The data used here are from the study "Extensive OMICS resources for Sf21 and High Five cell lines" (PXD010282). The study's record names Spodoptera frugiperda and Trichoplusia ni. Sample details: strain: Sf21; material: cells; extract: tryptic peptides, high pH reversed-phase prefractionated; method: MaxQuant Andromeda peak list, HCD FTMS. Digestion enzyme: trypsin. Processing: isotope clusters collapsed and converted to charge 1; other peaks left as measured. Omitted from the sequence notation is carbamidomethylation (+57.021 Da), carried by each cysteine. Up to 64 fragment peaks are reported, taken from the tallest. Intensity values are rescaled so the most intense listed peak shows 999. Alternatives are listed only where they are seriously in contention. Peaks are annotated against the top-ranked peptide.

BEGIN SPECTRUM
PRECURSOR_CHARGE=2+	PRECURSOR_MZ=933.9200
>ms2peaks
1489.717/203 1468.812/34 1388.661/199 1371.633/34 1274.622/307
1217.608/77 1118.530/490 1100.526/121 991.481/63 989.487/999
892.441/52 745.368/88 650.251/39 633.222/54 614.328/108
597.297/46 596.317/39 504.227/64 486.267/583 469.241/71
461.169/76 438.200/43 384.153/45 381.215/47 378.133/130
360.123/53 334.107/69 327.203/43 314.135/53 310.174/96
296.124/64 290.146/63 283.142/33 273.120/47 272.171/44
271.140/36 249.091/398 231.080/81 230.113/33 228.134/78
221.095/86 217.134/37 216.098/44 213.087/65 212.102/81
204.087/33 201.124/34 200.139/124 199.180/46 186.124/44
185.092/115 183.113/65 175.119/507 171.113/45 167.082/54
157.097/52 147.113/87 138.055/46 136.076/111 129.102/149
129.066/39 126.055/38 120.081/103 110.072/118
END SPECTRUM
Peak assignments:
m/z 175.119: y1+ +R
m/z 290.146: y2+ +D
m/z 486.267: y4+ +PV
m/z 614.328: y5+ +Q
m/z 745.368: y6+ +M
m/z 892.441: y7+ +F
m/z 989.487: y8+ +P
m/z 1118.530: y9+ +E
m/z 1217.608: y10+ +V
m/z 1274.622: y11+ +G
m/z 1388.661: y12+ +N
m/z 1489.717: y13+ +T
m/z 249.091: b2+ +M[Oxidation]T
m/z 378.133: b3+ +E
m/z 650.251: b6+ +TNG
m/z 273.120: y2-NH3+
m/z 469.241: y4-NH3+
m/z 596.317: y5-H2O+
m/z 597.297: y5-NH3+
m/z 1100.526: y9-H2O+
m/z 1371.633: y12-NH3+
m/z 185.092: b2-CH4SO+
m/z 231.080: b2-H2O+
m/z 314.135: b3-CH4SO+
m/z 360.123: b3-H2O+
m/z 461.169: b4-H2O+
m/z 633.222: b6-NH3+
m/z 221.095: a2+
m/z 129.102: int(GV-CO)
m/z 157.097: int(GV)
m/z 216.098: int(TN)
m/z 271.140: int(NGV)
m/z 504.227: int(PFMQ)
m/z 120.081: immonium F
Peptide matches:
1. M[Oxidation]TETNGVEPFMQPVDR [firm, 99%]
Modifications: oxidation on M1
Formula: C78H123N21O28S2
Monoisotopic mass: 1865.8288 Da
Mass error: -1.8 ppm
Bond coverage: 13 of 15
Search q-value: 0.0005
Precursor neutral mass: 1865.825 Da